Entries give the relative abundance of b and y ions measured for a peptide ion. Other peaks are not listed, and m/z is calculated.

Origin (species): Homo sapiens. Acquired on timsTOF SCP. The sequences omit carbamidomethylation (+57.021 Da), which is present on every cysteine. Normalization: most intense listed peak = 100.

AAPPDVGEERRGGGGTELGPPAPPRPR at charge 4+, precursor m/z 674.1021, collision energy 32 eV
272.172  58 y2
444.264  57 y8(2+)
525.326  91 y4
529.317  48 y10(2+)
622.378  95 y5
672.873  45 y13(2+)
693.415  36 y6
737.346  46 b8
790.468  100 y7
818.887  83 b17(2+)
903.940  65 b19(2+)
1406.677  7 b15

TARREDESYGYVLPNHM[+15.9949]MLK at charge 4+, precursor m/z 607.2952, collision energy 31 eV
538.273  55 y4
583.265  100 b10(2+)
614.337  67 b5
664.797  58 b11(2+)
714.331  89 b12(2+)
770.873  55 b13(2+)
789.375  54 y6

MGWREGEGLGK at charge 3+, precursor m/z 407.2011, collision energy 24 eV
317.218  35 y3
374.240  31 y4
516.267  33 y9(2+)
544.778  100 y10(2+)
560.304  43 y6
660.292  33 b5
689.346  23 y7
717.314  37 b6
845.448  13 y8
903.378  10 b8

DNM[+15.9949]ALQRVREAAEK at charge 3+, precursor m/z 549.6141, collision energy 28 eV
230.077  83 b2
276.155  55 y2
377.113  64 b3
615.306  68 b10(2+)
635.865  6 y11(2+)
650.825  63 b11(2+)
686.344  61 b12(2+)
750.865  100 b13(2+)
766.404  68 y13(2+)

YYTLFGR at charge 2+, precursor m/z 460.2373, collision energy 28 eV
327.134  19 b2
379.209  25 y3
428.182  17 b3
492.293  33 y4
593.341  100 y5
756.404  29 y6